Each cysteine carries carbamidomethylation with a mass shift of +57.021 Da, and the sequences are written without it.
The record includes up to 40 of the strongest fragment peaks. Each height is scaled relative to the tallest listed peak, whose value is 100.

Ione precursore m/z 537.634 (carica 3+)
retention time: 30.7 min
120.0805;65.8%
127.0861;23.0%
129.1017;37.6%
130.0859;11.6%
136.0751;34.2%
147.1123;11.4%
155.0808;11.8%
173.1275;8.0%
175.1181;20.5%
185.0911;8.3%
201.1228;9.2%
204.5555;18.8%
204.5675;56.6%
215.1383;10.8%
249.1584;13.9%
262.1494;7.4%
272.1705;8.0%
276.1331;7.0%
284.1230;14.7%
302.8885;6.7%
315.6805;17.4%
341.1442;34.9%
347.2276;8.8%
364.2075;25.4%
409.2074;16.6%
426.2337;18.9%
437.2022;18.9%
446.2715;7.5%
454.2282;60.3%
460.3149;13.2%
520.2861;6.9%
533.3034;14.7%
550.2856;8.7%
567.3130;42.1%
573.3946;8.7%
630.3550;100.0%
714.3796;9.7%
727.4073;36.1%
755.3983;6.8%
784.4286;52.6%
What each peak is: {"120.0805": "F immonium", "127.0861": "a1", "155.0808": "b1", "175.1181": "y1", "185.0911": "PS internal", "284.1230": "b2", "315.6805": "y6^2", "341.1442": "b3", "364.2075": "y7^2", "426.2337": "a4", "437.2022": "b4-NH3", "446.2715": "y4", "454.2282": "b4", "533.3034": "y5", "550.2856": "b5-NH3", "567.3130": "b5", "630.3550": "y6", "714.3796": "b6", "727.4073": "y7", "784.4286": "y8"}
Peptide call: [+26.0157]-QEGIIFIGPPSSAIR
Match confidence: highly likely
Close rivals: nothing close
PTMs: an acetaldehyde adduct on the N-terminus
Monoisotopic mass: 1609.8828 Da
Intensity explained: 66%
Bond coverage: 12 of 14
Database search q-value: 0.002
From protein: Methylcrotonoyl-CoA carboxylase subunit alpha, mitochondrial (Mccc1, Q99MR8)
Location: 140-154
Observed mass: 1609.880 Da

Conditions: Taxonomy: Mus musculus. Sample details: genotype: wild type; treatment: anti-MCCA antibody pull-down. Digestion enzyme: trypsin. Note that the data were acquired on Q Exactive with HCD fragmentation.